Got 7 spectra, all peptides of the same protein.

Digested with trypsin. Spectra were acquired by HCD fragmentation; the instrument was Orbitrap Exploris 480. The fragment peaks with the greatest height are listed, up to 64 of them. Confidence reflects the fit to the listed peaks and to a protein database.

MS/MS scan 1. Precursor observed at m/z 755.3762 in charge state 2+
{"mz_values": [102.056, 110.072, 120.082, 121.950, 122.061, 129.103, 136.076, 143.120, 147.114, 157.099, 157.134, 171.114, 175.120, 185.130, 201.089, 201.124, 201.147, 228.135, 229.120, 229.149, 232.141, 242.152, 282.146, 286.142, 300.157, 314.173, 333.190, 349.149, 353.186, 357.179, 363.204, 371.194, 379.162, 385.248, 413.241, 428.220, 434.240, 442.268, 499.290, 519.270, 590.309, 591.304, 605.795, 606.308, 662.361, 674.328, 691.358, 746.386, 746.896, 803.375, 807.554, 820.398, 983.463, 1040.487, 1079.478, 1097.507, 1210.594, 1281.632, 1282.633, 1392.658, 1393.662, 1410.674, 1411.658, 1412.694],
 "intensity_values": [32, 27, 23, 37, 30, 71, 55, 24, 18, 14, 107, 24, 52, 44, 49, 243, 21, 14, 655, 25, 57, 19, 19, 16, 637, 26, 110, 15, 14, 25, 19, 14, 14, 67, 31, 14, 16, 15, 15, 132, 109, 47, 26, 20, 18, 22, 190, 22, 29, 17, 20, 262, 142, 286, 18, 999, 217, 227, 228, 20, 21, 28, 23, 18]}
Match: VEALGGYETAWTGR, 99%
Ion assignments: 102.056 [Imm-E], 136.076 [Imm-Y], 143.120 [internal-LG-CO], 157.134 [internal-AL-CO], 171.114 [internal-LG], 175.120 [y1], 185.130 [internal-AL], 201.089 [internal-EA], 201.124 [a2], 228.135 [internal-LGG], 229.120 [b2], 232.141 [y2], 242.152 [internal-ALG], 282.146 [b3-H2O], 300.157 [b3], 314.173 [internal-EAL], 333.190 [y3], 371.194 [internal-EALG], 385.248 [a4], 413.241 [b4], 519.270 [y4], 590.309 [y5], 605.795 [y11++], 674.328 [y6-NH3], 691.358 [y6], 803.375 [y7-NH3], 820.398 [y7], 983.463 [y8], 1040.487 [y9], 1097.507 [y10], 1210.594 [y11], 1281.632 [y12], 1282.633 [y12 isotope], 1392.658 [y13-H2O], 1393.662 [y13-H2O isotope], 1410.674 [y13]

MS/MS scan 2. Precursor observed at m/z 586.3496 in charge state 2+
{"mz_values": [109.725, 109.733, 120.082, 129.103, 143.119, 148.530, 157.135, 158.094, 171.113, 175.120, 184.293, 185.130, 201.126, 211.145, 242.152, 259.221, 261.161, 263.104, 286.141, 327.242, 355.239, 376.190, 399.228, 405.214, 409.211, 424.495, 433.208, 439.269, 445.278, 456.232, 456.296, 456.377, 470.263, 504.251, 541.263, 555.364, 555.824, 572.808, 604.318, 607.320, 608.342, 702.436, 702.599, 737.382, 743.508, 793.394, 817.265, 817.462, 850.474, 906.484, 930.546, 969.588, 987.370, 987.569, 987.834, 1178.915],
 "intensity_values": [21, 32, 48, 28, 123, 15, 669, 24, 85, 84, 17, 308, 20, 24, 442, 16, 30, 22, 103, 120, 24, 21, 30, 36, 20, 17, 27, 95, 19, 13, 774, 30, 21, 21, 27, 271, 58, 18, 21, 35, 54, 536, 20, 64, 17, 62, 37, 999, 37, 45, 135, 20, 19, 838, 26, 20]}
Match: ALGLDFVPLAR, 99%
Ion assignments: 120.082 [Imm-F], 143.119 [internal-LG-CO], 157.135 [a2], 158.094 [y1-NH3], 171.113 [internal-LG], 175.120 [y1], 185.130 [b2], 211.145 [internal-PL], 242.152 [b3], 263.104 [internal-DF], 286.141 [internal-GLD], 327.242 [a4], 355.239 [b4], 376.190 [internal-LDF], 399.228 [internal-LGLD], 433.208 [internal-GLDF], 439.269 [y4-NH3], 456.296 [y4], 470.263 [b5], 555.364 [y5], 702.436 [y6], 817.462 [y7], 930.546 [y8], 987.569 [y9]
Likely also present: LHDLGAEGIIEYALNK [z=3] - 445.278 [y4], 607.320 [b6], 608.342 [y5], 793.394 [b8], 850.474 [y7]

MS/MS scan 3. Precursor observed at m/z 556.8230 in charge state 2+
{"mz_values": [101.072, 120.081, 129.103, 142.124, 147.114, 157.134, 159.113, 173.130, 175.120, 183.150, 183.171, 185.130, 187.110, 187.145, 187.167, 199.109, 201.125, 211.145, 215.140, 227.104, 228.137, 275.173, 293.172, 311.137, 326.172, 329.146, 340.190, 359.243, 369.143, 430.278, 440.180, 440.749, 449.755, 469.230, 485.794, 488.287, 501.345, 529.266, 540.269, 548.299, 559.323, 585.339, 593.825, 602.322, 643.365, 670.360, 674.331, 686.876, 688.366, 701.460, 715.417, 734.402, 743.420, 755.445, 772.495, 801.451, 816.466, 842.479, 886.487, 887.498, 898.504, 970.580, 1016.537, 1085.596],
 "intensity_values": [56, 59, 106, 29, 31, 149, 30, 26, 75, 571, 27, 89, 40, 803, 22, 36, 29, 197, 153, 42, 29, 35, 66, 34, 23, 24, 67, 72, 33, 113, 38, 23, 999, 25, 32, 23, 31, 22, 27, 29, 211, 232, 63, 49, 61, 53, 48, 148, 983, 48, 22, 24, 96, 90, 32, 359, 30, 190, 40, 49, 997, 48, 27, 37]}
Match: TIPIEEALAR, 99%
Ion assignments: 175.120 [y1], 183.150 [internal-IP-CO], 187.145 [a2], 211.145 [internal-IP], 215.140 [b2], 340.190 [internal-PIE], 359.243 [y3], 430.278 [y4], 440.749 [y8-H2O++], 449.755 [y8++], 469.230 [internal-PIEE], 540.269 [internal-PIEEA], 559.323 [y5], 670.360 [y6-H2O], 688.366 [y6], 801.451 [y7], 898.504 [y8]
Likely also present: ALLSVTDKSGLPELAR [z=3] - 185.130 [b2], 488.287 [y4], 585.339 [y5], 755.445 [y7], 842.479 [y8], 970.580 [y9], 1085.596 [y10]

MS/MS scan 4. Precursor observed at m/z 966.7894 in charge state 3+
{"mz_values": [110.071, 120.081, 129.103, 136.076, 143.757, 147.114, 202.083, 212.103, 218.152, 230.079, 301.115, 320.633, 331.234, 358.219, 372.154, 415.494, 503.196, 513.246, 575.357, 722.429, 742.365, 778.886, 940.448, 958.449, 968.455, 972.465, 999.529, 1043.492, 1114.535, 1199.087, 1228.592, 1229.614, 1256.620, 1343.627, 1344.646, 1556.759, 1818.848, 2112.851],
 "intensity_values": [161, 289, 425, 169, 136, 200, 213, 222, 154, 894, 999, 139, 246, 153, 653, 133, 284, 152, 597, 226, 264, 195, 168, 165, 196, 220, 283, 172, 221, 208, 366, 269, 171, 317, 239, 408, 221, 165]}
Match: NDAAMVAGTHLFDPETNDYNFPFLAK, 99%
Ion assignments: 110.071 [Imm-H], 120.081 [Imm-F], 129.103 [y1-H2O], 136.076 [Imm-Y], 147.114 [y1], 202.083 [a2], 218.152 [y2], 230.079 [b2], 301.115 [b3], 331.234 [y3], 372.154 [b4], 503.196 [b5], 513.246 [internal-HLFD], 575.357 [y5], 722.429 [y6], 999.529 [y8], 1228.592 [b12], 1343.627 [b13]

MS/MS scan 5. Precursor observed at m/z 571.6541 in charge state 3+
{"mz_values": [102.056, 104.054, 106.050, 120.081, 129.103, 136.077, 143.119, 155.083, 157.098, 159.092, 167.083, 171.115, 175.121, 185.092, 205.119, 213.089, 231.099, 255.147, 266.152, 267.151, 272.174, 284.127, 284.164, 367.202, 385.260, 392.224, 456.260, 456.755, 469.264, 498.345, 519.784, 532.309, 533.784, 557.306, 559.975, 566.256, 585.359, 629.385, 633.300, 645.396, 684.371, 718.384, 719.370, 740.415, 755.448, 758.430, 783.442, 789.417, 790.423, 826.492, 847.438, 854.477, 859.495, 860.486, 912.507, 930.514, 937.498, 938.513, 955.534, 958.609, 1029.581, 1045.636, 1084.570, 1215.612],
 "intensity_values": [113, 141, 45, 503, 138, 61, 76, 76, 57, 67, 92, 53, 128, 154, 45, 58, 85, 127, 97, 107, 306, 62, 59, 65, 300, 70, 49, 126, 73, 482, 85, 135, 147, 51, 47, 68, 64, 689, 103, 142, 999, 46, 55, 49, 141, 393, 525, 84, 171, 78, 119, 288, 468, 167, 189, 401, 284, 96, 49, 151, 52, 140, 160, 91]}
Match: RIGEDIVATEMILPR, 99%
Ion assignments: 102.056 [Imm-E], 104.054 [Imm-M], 143.119 [internal-IG-CO], 171.115 [internal-IG], 175.121 [y1], 213.089 [internal-TE-H2O], 231.099 [internal-TE], 255.147 [y2-NH3], 272.174 [y2], 385.260 [y3], 392.224 [b7++], 456.260 [b4], 456.755 [y8-H2O++], 469.264 [b9-H2O++], 498.345 [y4], 533.784 [b10-H2O++], 629.385 [y5], 684.371 [b6], 740.415 [y6-H2O], 755.448 [a7], 758.430 [y6], 783.442 [b7], 854.477 [b8], 912.507 [y8-H2O], 930.514 [y8], 955.534 [b9], 1029.581 [y9], 1084.570 [b10], 1215.612 [b11]

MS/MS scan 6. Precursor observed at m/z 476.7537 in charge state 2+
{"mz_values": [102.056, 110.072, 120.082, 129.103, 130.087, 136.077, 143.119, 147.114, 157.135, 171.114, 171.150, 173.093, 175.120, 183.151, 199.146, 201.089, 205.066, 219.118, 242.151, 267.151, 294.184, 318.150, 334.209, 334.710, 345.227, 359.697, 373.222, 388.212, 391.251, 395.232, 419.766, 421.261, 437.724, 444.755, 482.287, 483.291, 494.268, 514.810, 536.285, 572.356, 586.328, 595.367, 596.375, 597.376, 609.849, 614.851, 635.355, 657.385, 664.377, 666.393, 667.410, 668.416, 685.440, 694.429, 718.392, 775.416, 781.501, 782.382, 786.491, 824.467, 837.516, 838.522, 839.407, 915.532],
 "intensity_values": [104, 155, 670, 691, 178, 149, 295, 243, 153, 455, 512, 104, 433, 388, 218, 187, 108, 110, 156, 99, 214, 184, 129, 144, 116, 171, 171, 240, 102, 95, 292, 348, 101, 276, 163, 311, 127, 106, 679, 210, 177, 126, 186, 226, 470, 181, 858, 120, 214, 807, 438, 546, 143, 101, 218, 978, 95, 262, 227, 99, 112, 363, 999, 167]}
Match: IGM(+15.99)VDFVR, 99%
Ion assignments: 120.082 [Imm-F], 143.119 [a2], 171.114 [b2], 175.120 [y1], 318.150 [b3], 421.261 [y3], 444.755 [precursor-CH4SO++], 536.285 [y4], 635.355 [y5], 718.392 [y6-CH4SO], 775.416 [y7-CH4SO], 839.407 [y7]

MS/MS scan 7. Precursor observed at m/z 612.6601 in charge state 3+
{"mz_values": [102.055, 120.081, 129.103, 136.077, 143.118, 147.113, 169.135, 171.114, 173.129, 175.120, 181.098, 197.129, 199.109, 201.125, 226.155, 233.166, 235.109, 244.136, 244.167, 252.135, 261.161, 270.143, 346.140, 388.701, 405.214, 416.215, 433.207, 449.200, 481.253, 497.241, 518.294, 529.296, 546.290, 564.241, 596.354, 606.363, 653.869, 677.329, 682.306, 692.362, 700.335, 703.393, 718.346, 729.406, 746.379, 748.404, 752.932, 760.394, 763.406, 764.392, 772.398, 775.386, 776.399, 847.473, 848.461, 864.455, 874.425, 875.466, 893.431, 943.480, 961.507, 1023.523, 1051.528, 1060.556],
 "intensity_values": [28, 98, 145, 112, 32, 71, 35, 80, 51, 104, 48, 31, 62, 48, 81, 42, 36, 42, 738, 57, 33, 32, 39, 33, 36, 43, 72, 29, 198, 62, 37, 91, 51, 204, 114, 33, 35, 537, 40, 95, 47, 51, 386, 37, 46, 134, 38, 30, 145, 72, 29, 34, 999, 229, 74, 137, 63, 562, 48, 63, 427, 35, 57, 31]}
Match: ERYDLVVPTAYLGDPK, 99%
Ion assignments: 102.055 [a1], 129.103 [y1-H2O], 136.077 [Imm-Y], 143.118 [internal-LG-CO], 147.113 [y1], 169.135 [internal-VP-CO], 171.114 [internal-LG], 181.098 [internal-PT-H2O], 197.129 [internal-VP], 199.109 [internal-PT], 226.155 [y2-H2O], 235.109 [internal-AY], 244.167 [y2], 252.135 [internal-PTA-H2O], 270.143 [internal-PTA], 388.701 [b6++], 405.214 [internal-AYLG], 416.215 [y4], 433.207 [internal-PTAY], 481.253 [y9++], 529.296 [y5], 546.290 [internal-PTAYL], 564.241 [b4], 677.329 [b5], 692.362 [y6], 746.379 [y7-NH3], 748.404 [a6], 763.406 [y7], 776.399 [b6], 847.473 [a7], 864.455 [y8], 875.466 [b7], 943.480 [y9-H2O], 961.507 [y9], 1060.556 [y10]

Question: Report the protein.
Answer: Molybdopterin molybdenumtransferase (C3Y92_15530, A0A4V0YR49, Solidesulfovibrio carbinolicus).

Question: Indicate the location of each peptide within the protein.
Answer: TIPIEEALAR (9-18), RIGEDIVATEMILPR (132-146), IGMVDFVR (340-347), NDAAMVAGTHLFDPETNDYNFPFLAK (451-476), ALGLDFVPLAR (579-589), ERYDLVVPTAYLGDPK (590-605), VEALGGYETAWTGR (622-635).

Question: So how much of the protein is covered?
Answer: The sequence coverage is 100 of 645 residues, equal to 16%.